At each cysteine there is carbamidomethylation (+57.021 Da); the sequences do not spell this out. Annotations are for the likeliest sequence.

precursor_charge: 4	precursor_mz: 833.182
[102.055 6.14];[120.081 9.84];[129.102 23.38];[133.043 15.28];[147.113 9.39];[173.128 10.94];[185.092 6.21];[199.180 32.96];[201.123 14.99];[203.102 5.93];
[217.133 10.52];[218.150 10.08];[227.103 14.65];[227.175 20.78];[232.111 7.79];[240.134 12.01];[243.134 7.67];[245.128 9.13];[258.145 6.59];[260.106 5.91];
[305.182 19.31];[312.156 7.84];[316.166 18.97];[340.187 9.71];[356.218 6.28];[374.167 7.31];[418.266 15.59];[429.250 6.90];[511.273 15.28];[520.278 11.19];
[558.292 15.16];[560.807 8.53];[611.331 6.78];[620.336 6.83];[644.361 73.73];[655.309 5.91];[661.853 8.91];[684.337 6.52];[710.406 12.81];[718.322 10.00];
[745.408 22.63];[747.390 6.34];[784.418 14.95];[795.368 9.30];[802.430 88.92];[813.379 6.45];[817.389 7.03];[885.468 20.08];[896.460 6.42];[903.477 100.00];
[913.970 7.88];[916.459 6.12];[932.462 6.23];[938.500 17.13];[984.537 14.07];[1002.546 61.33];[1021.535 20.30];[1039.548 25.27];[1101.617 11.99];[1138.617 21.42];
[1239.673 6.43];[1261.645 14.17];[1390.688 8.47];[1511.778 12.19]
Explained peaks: 102.055 immonium E | 120.081 immonium F | 129.102 y1-H2O | 133.043 immonium C(cam) | 147.113 y1 | 185.092 int TT-H2O | 199.180 a2 | 201.123 y2-NH3 | 203.102 int TT | 217.133 int PF-CO | 218.150 y2 | 227.103 int PE | 227.175 b2 | 232.111 int CV-CO | 240.134 int EK-H2O | 243.134 int IE | 245.128 int PF | 258.145 int EK | 260.106 int CV | 305.182 y3 | 316.166 int PFA | 340.187 int PEL | 356.218 b3 | 374.167 int TTGN | 418.266 y4 | 429.250 int PFAL | 511.273 b9-H2O++ | 520.278 b9++ | 558.292 int PFALE | 560.807 b10-H2O++ | 611.331 b11-H2O++ | 620.336 b11++ | 644.361 y6 | 655.309 int PEPMTV | 661.853 b12-H2O++ | 710.406 b6 | 718.322 int PFALEC | 745.408 y7 | 747.390 b14-H2O++ | 784.418 y8-H2O | 802.430 y8 | 885.468 y9-H2O | 903.477 y9 | 913.970 b17++ | 938.500 b8 | 984.537 y10-H2O | 1002.546 y10 | 1021.535 b9-H2O | 1039.548 b9 | 1101.617 y11 | 1138.617 b10 | 1239.673 b11 | 1261.645 y12 | 1390.688 y13 | 1511.778 b14
Possible identities:
* IIEKPEPMTVTTGNPFALECVVTGTPELSAK (prob. 99%)
PTMs: only the fixed ones; Matched intensity: 94%; Bonds covered: 21 of 30; Source protein: Titin (TTN, Q8WZ42); Residues: 7574-7604; Species: Homo sapiens; Precursor neutral mass: 3328.699 Da; Order not fixed by the main ion series: K4-E6, P7-M8, T12-N14, P15-A17, P26-E27

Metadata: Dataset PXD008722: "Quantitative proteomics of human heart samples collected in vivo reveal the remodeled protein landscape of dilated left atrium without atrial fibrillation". The origin of the sample is Homo sapiens. Experimental condition: material: right atrium biopsy; clinical group: mitral valve regurgitation; fraction: 4. Protein digestion was performed with trypsin. For these measurements the instrument was Q Exactive and fragmentation was done by HCD.